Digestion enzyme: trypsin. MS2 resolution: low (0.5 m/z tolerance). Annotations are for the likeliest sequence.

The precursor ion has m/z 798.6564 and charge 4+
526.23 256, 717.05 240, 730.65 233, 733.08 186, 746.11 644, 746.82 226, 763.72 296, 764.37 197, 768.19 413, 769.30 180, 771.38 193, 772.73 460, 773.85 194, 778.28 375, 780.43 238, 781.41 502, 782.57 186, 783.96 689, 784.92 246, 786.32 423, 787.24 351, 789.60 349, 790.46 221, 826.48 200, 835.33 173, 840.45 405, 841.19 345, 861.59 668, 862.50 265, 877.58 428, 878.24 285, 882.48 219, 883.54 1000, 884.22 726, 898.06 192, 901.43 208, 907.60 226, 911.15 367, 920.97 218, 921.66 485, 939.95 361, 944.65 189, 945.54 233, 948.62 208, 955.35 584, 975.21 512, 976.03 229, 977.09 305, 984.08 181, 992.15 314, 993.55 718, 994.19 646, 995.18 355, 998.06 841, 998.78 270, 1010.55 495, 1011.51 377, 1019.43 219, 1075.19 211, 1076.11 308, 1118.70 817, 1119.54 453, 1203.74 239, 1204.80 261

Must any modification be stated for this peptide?
The answer is no.

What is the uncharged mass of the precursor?
3190.596 Da [(m/z − 1.00728) × 4].

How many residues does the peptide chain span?
29 residues.

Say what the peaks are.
{"y7": 840.45, "y10 +NHL": 1204.80, "y13(2+) +ALA": 730.65, "y15(2+) +MM": 861.59, "y16(2+) +V": 911.15, "y17(2+) +Q": 975.21, "y18(2+) +A": 1010.55, "y19(2+) +E": 1075.19, "y20(2+) +S": 1118.70, "y21(3+) +L": 783.96, "y22(2+) +G": 1203.74, "y27(3+)": 998.06, "b7": 786.32, "b5-H2O": 526.23}

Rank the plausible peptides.
SLETIELGLSEAQVMMALANHLQHVEAEK (near certain)

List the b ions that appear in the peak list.
b7.

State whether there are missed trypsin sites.
None were missed.

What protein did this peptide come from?
Kinesin light chain (CGI_10013847, K1PTU0), residues 111 to 139 (shared; other genes: 3).

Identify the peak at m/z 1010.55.
The annotation at m/z 1010.55 is y18(2+), which stands for the last 18 residues (AQVMMALANHLQHVEAEK), charge 2+.